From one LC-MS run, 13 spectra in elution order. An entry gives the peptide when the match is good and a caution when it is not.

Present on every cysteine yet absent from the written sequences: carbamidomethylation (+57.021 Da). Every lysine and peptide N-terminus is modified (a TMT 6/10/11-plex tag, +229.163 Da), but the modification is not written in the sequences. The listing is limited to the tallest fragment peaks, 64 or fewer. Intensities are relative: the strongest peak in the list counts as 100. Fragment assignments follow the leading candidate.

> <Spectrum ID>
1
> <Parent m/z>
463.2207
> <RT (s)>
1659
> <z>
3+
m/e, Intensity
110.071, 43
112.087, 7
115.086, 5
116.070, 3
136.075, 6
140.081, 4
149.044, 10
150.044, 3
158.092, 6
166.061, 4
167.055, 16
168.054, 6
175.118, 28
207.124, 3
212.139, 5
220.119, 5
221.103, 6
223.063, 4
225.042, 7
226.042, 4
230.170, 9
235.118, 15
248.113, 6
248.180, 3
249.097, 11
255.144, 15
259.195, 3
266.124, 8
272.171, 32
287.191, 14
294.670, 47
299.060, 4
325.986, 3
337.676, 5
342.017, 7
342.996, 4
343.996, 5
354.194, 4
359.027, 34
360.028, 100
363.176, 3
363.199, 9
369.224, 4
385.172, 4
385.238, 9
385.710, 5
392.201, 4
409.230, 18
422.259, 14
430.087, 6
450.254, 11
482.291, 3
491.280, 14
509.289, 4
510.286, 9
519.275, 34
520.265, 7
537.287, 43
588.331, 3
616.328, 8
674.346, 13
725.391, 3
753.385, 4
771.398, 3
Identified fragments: immonium H at 110.07; immonium R-NH3 at 112.09; immonium Y at 136.08; y1-NH3 at 158.09; y1 at 175.12; internal PH-CO at 207.12; whole tag at 230.17; internal PH at 235.12; y2-NH3 at 255.14; a1 at 259.20; internal HQ at 266.12; y2 at 272.17; b1 at 287.19; y5^2 at 337.68; internal PHQ at 363.18; y3-NH3 at 392.20; y3 at 409.23; a2 at 422.26; b2 at 450.25; b3-H3PO4 at 519.28; y4-NH3 at 520.27; y4 at 537.29; b4-H3PO4 at 616.33; y5 at 674.35; b5-H3PO4 at 753.39; y6 at 771.40
Ranking:
1. GYS(ph)PHQHPR, 0.99
Modifications: phosphorylation on S3; Protein: Protein Shroom2 (SHROOM2, Q13796); Residues: 777-785; Organism: Homo sapiens

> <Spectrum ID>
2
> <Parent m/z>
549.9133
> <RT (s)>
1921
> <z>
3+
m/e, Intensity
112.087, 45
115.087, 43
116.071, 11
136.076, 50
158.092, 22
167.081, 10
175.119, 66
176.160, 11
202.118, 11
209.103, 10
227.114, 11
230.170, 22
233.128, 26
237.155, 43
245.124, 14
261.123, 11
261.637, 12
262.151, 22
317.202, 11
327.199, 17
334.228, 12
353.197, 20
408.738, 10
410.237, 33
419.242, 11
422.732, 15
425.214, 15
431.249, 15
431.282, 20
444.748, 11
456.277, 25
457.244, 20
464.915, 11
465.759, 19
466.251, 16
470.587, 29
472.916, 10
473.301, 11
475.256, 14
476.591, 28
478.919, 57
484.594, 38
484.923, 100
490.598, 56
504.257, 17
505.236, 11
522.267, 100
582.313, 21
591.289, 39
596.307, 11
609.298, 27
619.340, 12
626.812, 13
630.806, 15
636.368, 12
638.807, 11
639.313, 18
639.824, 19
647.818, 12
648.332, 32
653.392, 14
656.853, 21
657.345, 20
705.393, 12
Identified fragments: immonium R-NH3 at 112.09; immonium Y at 136.08; y1-NH3 at 158.09; y1 at 175.12; whole tag at 230.17; b2^2 at 237.16; y2-NH3 at 245.12; y4^2 at 261.64; y2 at 262.15; b1 at 317.20; b4-H3PO4^2 at 353.20; y3 at 425.21; b5-H3PO4^2 at 431.25; b2-NH3 at 456.28; b2 at 473.30; y4-H2O at 504.26; y4-NH3 at 505.24; y4 at 522.27; y5-H3PO4 at 591.29; b3-NH3 at 619.34; b3 at 636.37; b4-H3PO4 at 705.39
Ranking:
1. SRYS(ph)RS(ph)PYSR, 0.99
Modifications: phosphorylation on S4 and phosphorylation on S6; Protein: Serine/arginine-rich splicing factor 8 (SRSF8, Q9BRL6); Organism: Homo sapiens

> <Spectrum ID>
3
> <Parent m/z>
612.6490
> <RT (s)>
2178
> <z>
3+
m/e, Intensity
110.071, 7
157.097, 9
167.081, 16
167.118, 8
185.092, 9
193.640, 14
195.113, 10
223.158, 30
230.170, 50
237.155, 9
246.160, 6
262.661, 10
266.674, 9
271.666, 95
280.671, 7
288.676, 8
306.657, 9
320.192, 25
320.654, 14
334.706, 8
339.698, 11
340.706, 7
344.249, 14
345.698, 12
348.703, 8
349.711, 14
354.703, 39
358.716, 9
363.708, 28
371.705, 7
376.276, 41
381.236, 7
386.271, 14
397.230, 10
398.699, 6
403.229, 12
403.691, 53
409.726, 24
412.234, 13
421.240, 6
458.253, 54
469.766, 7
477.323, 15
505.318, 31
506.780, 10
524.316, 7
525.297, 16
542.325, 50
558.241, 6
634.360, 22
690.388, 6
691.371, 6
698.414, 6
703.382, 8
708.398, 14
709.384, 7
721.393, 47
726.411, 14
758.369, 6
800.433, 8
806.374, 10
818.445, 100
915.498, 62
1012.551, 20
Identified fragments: internal PS-CO at 157.10; internal PS-H2O at 167.08; internal PP-CO at 167.12; internal PS at 185.09; b1^2 at 193.64; internal PP at 195.11; whole tag at 230.17; b2^2 at 237.16; b3-H3PO4^2 at 271.67; b4-H3PO4^2 at 320.19; b3^2 at 320.65; b5-H3PO4^2 at 363.71; y1 at 376.28; b1 at 386.27; b5-H2O^2 at 403.69; y5^2 at 409.73; b6-H3PO4^2 at 412.23; y6^2 at 458.25; y2 at 505.32; y7^2 at 506.78; b3-H3PO4 at 542.33; y3 at 634.36; y4-H2O at 703.38; y4 at 721.39; b5-H3PO4 at 726.41; y5-H2O at 800.43; b5-H2O at 806.37; y5 at 818.45; y6 at 915.50; y7 at 1012.55
Ranking:
1. RSS(ph)PSPPPSEEK, 0.95
Modifications: phosphorylation on S3; Protein: Sorting nexin-11 (SNX11, Q9Y5W9); Residues: 190-201; Organism: Homo sapiens

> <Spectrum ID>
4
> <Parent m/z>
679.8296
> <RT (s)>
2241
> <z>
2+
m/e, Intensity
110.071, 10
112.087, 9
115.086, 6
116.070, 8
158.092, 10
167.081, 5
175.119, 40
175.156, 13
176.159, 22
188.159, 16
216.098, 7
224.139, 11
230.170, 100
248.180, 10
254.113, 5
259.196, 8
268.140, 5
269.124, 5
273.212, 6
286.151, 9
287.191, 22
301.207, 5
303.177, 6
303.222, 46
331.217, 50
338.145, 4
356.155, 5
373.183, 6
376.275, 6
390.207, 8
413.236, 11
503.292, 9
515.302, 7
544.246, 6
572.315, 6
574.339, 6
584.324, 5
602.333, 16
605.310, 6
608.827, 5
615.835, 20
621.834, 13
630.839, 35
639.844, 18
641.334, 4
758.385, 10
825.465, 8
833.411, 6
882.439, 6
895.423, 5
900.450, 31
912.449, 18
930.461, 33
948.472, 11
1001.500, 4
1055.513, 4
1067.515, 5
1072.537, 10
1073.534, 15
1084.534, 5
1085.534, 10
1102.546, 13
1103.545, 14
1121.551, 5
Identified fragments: immonium R-NH3 at 112.09; y1-NH3 at 158.09; y1 at 175.12; whole tag at 230.17; y2-NH3 at 286.15; y2 at 303.18; a1 at 303.22; b1 at 331.22; y3-NH3 at 373.18; y3 at 390.21; y4 at 503.29; b3 at 515.30; y5-H3PO4 at 572.32; a4 at 574.34; b4-H2O at 584.32; b4 at 602.33; precursor-H3PO4^2 at 630.84; b6-H3PO4 at 758.39; y8-H3PO4 at 833.41; y9-H3PO4 at 930.46
Ranking:
1. TPSSSS(ph)LSQR, 0.90
2. TPSSS(ph)SLSQR, 0.05
The site of the modification is ambiguous.
Modifications: phosphorylation on S6; Protein: Rac GTPase-activating protein 1 (RACGAP1, Q9H0H5); Residues: 588-597; Organism: Homo sapiens

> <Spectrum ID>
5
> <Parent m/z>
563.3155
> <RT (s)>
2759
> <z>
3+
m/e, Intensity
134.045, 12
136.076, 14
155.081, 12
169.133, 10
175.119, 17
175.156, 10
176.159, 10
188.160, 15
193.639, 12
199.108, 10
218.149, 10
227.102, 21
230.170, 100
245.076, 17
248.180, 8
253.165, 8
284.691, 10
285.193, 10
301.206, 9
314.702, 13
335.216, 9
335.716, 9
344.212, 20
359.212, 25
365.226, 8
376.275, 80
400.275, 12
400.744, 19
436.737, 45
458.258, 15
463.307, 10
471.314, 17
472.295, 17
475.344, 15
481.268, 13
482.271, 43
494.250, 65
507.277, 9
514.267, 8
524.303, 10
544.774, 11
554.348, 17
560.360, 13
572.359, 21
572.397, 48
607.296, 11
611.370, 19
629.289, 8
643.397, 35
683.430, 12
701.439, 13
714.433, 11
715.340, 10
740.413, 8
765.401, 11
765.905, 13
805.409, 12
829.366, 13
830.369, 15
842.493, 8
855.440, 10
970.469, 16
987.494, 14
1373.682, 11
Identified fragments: whole tag at 230.17; y1 at 376.28; y2 at 475.34; b6^2 at 494.25; y3 at 572.40; b8^2 at 607.30; b4 at 683.43; y4 at 701.44; b6-NH3 at 970.47; b6 at 987.49
Ranking:
1. ISPRHS(ph)EPVK, 0.70
2. IS(ph)PRHSEPVK, 0.25
The site of the modification is ambiguous.
Protein: DnaJ homolog subfamily C member 13 (DNAJC13, O75165); Residues: 243-252; Organism: Homo sapiens

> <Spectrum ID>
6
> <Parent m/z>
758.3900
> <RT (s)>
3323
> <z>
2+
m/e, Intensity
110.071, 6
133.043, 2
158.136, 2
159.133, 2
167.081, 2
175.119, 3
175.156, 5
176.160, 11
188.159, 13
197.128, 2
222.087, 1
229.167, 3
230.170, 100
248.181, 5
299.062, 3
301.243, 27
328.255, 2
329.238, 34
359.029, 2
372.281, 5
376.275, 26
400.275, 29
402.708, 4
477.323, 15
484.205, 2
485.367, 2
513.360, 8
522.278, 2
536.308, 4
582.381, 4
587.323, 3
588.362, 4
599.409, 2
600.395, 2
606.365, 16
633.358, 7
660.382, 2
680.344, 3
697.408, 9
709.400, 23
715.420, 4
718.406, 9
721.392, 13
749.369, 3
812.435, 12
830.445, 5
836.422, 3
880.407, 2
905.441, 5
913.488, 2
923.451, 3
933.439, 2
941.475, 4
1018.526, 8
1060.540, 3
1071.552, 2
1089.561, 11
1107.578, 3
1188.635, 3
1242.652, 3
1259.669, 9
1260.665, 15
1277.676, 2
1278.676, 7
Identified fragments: whole tag at 230.17; a1 at 301.24; b1 at 329.24; a2 at 372.28; y1 at 376.28; b2 at 400.28; y2 at 477.32; a3 at 485.37; b3 at 513.36; b4-H3PO4 at 582.38; y3 at 606.37; b5-H3PO4 at 697.41; precursor-H3PO4^2 at 709.40; y4 at 721.39; b6-H3PO4 at 812.44; y5 at 836.42; y6-H3PO4 at 905.44; b7-H3PO4 at 941.48; y7-H3PO4 at 1018.53; y8-H3PO4 at 1089.56
Ranking:
1. VALS(ph)DDETK, 0.99
Modifications: phosphorylation on S4; Protein: DNA polymerase delta subunit 3 (POLD3, Q15054); Residues: 304-312; Organism: Homo sapiens

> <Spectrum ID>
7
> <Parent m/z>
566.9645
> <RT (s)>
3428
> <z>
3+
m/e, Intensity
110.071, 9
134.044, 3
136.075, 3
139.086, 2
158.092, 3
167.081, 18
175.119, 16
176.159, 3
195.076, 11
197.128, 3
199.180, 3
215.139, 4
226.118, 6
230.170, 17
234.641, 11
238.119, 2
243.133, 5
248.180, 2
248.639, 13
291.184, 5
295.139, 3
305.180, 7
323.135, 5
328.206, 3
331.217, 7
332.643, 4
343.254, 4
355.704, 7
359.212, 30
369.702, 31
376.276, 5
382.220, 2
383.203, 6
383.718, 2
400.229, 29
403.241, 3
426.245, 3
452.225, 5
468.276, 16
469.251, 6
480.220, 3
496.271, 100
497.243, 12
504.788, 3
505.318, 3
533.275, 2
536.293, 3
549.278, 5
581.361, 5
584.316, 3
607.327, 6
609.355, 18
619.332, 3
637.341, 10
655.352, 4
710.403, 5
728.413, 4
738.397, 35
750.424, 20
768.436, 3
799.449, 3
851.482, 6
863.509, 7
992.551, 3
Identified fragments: immonium H at 110.07; y1-NH3 at 158.09; y1 at 175.12; internal IE-CO at 215.14; internal PQ at 226.12; whole tag at 230.17; internal IE at 243.13; b2^2 at 248.64; b3^2 at 305.18; a1 at 331.22; y5^2 at 332.64; b1 at 359.21; b4^2 at 369.70; y3-H2O at 382.22; y3-NH3 at 383.20; y3 at 400.23; b5^2 at 426.25; a2 at 468.28; y4-H3PO4 at 469.25; b2 at 496.27; a3 at 581.36; b3 at 609.36; y6-H3PO4 at 637.34; a4 at 710.40; b4 at 738.40; y7-H3PO4 at 750.42; b5 at 851.48; y8-H3PO4 at 863.51; y9-H3PO4 at 992.55
Ranking:
1. EHIEIIAPS(ph)PQR, 0.99
Modifications: phosphorylation on S9; Protein: Eukaryotic translation initiation factor 2-alpha kinase 3 (EIF2AK3, Q9NZJ5); Residues: 707-718; Organism: Homo sapiens

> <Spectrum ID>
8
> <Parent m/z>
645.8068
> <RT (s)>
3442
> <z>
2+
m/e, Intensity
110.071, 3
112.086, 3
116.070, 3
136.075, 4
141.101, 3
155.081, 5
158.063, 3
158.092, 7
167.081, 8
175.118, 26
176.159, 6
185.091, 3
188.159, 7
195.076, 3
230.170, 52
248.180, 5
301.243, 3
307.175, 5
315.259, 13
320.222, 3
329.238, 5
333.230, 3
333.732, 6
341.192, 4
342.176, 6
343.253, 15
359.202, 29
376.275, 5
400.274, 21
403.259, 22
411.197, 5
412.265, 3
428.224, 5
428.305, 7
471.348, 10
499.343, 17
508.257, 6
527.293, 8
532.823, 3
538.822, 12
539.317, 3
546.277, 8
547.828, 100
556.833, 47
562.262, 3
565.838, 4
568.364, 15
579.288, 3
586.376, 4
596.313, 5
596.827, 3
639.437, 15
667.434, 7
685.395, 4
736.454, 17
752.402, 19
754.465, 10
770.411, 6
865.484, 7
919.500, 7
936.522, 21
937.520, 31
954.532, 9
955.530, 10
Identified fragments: immonium R-NH3 at 112.09; y1-NH3 at 158.09; y1 at 175.12; whole tag at 230.17; a1 at 315.26; y3-H2O at 341.19; y3-NH3 at 342.18; b1 at 343.25; y3 at 359.20; b2 at 400.27; y4-H3PO4 at 428.22; a3 at 471.35; b3 at 499.34; y5-H3PO4 at 527.29; b4-H3PO4 at 568.36; b5-H3PO4 at 667.43
Ranking:
1. LGVS(ph)VS(ph)PSR, 0.95
Modifications: phosphorylation on S4 and phosphorylation on S6; Protein: Zinc finger CCCH domain-containing protein 18 (ZC3H18, Q86VM9); Residues: 529-537; Organism: Homo sapiens

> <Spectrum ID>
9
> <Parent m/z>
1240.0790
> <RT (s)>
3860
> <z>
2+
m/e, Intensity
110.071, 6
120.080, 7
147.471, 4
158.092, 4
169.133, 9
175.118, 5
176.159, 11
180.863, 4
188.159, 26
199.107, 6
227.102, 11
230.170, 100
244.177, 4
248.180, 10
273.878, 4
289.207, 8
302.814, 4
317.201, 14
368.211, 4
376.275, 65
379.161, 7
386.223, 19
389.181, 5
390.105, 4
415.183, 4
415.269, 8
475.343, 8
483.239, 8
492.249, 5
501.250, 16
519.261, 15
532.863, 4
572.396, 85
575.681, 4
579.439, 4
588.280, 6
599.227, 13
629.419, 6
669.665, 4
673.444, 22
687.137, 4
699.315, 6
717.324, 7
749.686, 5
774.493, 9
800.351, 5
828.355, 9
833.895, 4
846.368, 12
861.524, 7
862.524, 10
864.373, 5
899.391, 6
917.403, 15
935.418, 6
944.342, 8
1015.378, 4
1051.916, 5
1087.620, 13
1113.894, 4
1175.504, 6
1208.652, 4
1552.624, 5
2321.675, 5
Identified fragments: immonium F at 120.08; internal TP at 199.11; internal PE at 227.10; whole tag at 230.17; a1 at 289.21; b1 at 317.20; y1 at 376.28; b2-H3PO4 at 386.22; internal TPES at 415.18; y2 at 475.34; b3-H3PO4 at 501.25; y3 at 572.40; b4-H3PO4 at 588.28; b3 at 599.23; y4 at 673.44; b5-H3PO4 at 717.32; y5 at 774.49; b6-H3PO4 at 846.37; y6 at 861.52; b7-H3PO4 at 917.40; b6 at 944.34; b7 at 1015.38; y8 at 1087.62
Ranking:
1. SS(ph)DSEEAFETPESTTPVK, 0.65
2. SSDS(ph)EEAFETPESTTPVK, 0.35
The site of the modification is ambiguous.
Protein: Transforming acidic coiled-coil-containing protein 2 (TACC2, O95359); Residues: 1946-1963; Organism: Homo sapiens

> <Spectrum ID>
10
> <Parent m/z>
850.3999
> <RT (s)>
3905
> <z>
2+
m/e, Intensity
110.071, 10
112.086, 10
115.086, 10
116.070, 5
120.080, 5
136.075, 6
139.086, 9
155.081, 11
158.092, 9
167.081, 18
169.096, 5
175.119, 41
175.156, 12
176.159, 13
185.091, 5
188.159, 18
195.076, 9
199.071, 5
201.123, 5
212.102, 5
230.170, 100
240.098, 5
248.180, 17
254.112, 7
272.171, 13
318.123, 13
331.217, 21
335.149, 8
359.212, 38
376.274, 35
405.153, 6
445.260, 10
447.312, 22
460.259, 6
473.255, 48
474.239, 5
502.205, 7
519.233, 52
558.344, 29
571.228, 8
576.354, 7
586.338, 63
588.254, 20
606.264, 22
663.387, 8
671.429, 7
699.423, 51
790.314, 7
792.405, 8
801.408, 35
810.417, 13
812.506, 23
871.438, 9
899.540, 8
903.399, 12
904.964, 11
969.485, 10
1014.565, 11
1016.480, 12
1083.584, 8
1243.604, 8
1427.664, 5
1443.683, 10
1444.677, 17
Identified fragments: immonium R-NH3 at 112.09; y1-NH3 at 158.09; internal PS-H2O at 167.08; y1 at 175.12; internal PS at 185.09; internal LS at 201.12; whole tag at 230.17; y2-NH3 at 318.12; a1 at 331.22; y2 at 335.15; b1 at 359.21; y3-NH3 at 405.15; a2 at 445.26; b2 at 473.26; y4-NH3 at 502.21; y4 at 519.23; a3 at 558.34; b3 at 586.34; y5-H3PO4 at 588.25; a4 at 671.43; b4 at 699.42; y7-H3PO4 at 790.31; precursor-H3PO4^2 at 801.41; b5 at 812.51; b6 at 899.54; y8-H3PO4 at 903.40; b7 at 1014.57; y9-H3PO4 at 1016.48; b8-H3PO4 at 1083.58; y11-H3PO4 at 1243.60
Ranking:
1. ENLLLSDS(ph)PSCR, 0.98
Modifications: phosphorylation on S8; Protein: Rho-associated protein kinase 2 (ROCK2, O75116); Residues: 418-429; Organism: Homo sapiens

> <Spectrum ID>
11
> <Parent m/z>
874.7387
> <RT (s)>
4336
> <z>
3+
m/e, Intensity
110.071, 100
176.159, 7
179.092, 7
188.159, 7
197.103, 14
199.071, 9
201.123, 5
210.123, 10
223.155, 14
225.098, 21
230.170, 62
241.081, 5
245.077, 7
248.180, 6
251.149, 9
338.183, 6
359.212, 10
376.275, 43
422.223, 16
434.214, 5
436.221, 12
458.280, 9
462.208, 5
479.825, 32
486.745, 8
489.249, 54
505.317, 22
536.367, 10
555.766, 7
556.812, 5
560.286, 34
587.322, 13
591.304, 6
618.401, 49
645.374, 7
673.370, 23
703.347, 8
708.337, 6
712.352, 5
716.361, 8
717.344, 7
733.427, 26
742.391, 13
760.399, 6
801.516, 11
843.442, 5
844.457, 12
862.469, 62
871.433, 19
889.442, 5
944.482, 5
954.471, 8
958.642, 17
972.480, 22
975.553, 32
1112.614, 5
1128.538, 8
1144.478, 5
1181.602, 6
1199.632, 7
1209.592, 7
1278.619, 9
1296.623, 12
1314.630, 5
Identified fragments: immonium H at 110.07; internal SH-CO at 197.10; internal LS at 201.12; internal HI-CO at 223.16; internal SH at 225.10; whole tag at 230.17; internal ED at 245.08; internal HI at 251.15; internal SHI at 338.18; y1 at 376.28; b3 at 489.25; y2 at 505.32; y7^2 at 556.81; b4 at 560.29; y3 at 618.40; a5 at 645.37; b5 at 673.37; y4 at 733.43; b6-H2O at 742.39; b6 at 760.40; y5-H2O at 844.46; y5 at 862.47; b7-H2O at 871.43; b7 at 889.44; b8-H3PO4 at 972.48; y6 at 975.55; y7 at 1112.61
Ranking:
1. GSDALSET(ph)SS(ph)VSHIEDLEK, 0.40
2. GSDALSET(ph)S(ph)SVSHIEDLEK, 0.35
3. GSDALSETS(ph)S(ph)VSHIEDLEK, 0.10
4. GSDALSET(ph)SSVS(ph)HIEDLEK, 0.05
The site of the modification is ambiguous.
Protein: Pyridoxal-dependent decarboxylase domain-containing protein 1 (PDXDC1, Q6P996); Residues: 713-731; Organism: Homo sapiens

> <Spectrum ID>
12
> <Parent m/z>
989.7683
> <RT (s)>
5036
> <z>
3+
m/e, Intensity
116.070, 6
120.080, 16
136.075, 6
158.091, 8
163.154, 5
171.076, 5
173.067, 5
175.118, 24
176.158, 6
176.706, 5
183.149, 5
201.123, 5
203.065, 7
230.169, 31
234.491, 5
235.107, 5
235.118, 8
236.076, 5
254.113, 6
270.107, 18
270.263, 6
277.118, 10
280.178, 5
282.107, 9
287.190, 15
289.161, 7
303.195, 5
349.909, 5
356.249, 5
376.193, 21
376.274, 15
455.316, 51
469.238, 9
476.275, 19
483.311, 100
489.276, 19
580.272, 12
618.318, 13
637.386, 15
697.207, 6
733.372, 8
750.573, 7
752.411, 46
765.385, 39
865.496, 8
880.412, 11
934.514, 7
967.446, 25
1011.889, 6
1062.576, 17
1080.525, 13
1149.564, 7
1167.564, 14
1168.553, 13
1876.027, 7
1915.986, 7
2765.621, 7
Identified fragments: immonium F at 120.08; y1-NH3 at 158.09; y1 at 175.12; internal SL at 201.12; internal SD at 203.07; whole tag at 230.17; internal PGD at 270.11; internal FE at 277.12; b1 at 287.19; y2 at 289.16; a2 at 356.25; y3 at 376.19; a3 at 455.32; b3 at 483.31; y4 at 489.28; y5 at 618.32; b5 at 637.39; b6 at 752.41; y6 at 765.39; b7 at 865.50; y7 at 880.41; b8-H3PO4 at 934.51; y8 at 967.45; b9-H3PO4 at 1062.58; y9 at 1080.53; y10 at 1167.56
Ranking:
1. GPVPGDLS(ph)QTS(ph)EDQSLSDFEISNR, 0.50
2. GPVPGDLS(ph)QT(ph)SEDQSLSDFEISNR, 0.30
3. GPVPGDLS(ph)QTSEDQS(ph)LSDFEISNR, 0.05
4. GPVPGDLSQT(ph)S(ph)EDQSLSDFEISNR, 0.05
The site of the modification is ambiguous.
Protein: Sorting nexin-29 (SNX29, Q8TEQ0); Residues: 632-655; Organism: Homo sapiens

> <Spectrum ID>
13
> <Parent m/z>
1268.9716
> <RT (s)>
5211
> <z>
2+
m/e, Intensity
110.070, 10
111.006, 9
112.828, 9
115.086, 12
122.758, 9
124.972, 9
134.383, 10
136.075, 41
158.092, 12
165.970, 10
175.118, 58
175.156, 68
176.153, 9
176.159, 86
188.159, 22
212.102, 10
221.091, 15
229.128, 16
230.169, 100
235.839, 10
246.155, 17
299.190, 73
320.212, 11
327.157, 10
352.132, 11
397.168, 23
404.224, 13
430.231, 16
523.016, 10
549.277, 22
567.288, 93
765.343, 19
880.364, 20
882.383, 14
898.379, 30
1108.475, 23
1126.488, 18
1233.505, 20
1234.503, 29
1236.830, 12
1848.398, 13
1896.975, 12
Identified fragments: immonium Y at 136.08; y1-NH3 at 158.09; y1 at 175.12; y2-NH3 at 229.13; whole tag at 230.17; y2 at 246.16; internal MGY at 352.13; b1 at 397.17; y4 at 404.22; b2-H3PO4 at 430.23; y5-H2O at 549.28; y5 at 567.29; b5-H3PO4 at 765.34; b6-H3PO4 at 880.36; y8-H3PO4 at 882.38; b8-H3PO4 at 1108.48; y11-H3PO4 at 1233.51; y11-H3PO4 M+1 at 1234.50
Ranking:
1. S(ph)MGYDDLDYGMMS(ph)DYGTAR, 0.95
Modifications: phosphorylation on S1 and phosphorylation on S13; Protein: Catenin delta-1 (CTNND1, O60716); Residues: 288-306; Organism: Homo sapiens

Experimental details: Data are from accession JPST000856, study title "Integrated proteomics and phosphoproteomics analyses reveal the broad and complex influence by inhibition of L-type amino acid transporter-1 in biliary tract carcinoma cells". Sampled organism(s): Homo sapiens. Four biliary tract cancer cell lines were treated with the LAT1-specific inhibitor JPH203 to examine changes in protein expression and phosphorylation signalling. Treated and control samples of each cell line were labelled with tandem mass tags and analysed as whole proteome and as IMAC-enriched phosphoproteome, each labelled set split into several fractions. Experimental condition: strain: KKU-213; material: biliary tract cancer cells; extract: IMAC phosphopeptide enrichment. The proteins had been digested by trypsin. Acquisition was done on Q Exactive.